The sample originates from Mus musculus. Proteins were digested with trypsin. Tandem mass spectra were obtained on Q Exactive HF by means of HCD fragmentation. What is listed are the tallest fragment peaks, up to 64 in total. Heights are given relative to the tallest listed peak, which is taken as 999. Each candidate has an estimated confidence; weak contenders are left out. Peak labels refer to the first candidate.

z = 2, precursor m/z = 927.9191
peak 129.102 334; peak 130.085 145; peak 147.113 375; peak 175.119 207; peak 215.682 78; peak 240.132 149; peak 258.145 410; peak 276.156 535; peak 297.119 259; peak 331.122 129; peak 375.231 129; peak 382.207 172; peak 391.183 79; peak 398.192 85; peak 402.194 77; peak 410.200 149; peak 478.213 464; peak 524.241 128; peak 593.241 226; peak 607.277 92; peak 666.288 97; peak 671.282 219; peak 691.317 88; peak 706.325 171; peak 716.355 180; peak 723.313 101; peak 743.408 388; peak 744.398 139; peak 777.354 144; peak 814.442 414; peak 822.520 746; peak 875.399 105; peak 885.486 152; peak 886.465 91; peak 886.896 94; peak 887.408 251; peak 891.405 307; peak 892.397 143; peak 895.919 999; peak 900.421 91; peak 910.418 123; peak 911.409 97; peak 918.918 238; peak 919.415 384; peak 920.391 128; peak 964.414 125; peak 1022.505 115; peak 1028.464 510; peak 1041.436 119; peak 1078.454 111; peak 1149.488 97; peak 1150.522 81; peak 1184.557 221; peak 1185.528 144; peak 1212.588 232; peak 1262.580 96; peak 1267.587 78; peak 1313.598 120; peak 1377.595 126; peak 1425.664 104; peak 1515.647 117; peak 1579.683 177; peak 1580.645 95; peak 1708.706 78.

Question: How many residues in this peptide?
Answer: 18 residues.

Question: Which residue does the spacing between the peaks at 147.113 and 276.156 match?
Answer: The spacing of 129.043 matches glutamate (E), whose residue mass is 129.043.

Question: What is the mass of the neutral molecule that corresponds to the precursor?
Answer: 1853.824 Da, from (m/z − 1.00728) × 2.

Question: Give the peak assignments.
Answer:
| m/z | ion |
|---|---|
| 147.113 | y(1) |
| 276.156 | y(2) |
| 391.183 | y(3) |
| 478.213 | y(4) |
| 593.241 | y(5) |
| 706.325 | y(6) |
| 777.354 | y(7) |
| 891.405 | y(8) |
| 1028.464 | y(9) |
| 1184.557 | y(11) |
| 666.288 | y(12)²⁺ |
| 723.313 | y(13)²⁺ |
| 297.119 | b(4) |
| 410.200 | b(5) |
| 524.241 | b(6) |
| 671.282 | b(7) |
| 964.414 | b(10) |
| 1078.454 | b(11) |
| 1149.488 | b(12) |
| 1262.580 | b(13) |
| 1377.595 | b(14) |
| 1579.683 | b(16) |
| 1708.706 | b(17) |
| 129.102 | y(1)-H2O |
| 130.085 | y(1)-NH3 |
| 258.145 | y(2)-H2O |
| 1267.587 | y(12)-CH4SO |
| 1313.598 | y(12)-H2O |
| 691.317 | y(13)-CH4SO²⁺ |
| 382.207 | a(5) |
| 895.919 | p-CH4SO²⁺ |
| 918.918 | p-H2O²⁺ |
| 919.415 | p-NH3²⁺ |

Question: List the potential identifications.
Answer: (pyro)-QGAGLNM(ox)GVHNALDSDEK
Est. probability: 0.99

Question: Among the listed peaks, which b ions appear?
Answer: b4, b5, b6, b7, b10, b11, b12, b13, b14, b16 and b17.

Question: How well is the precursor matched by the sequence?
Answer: Error in ppm: +1.2 (calculated m/z 927.9180).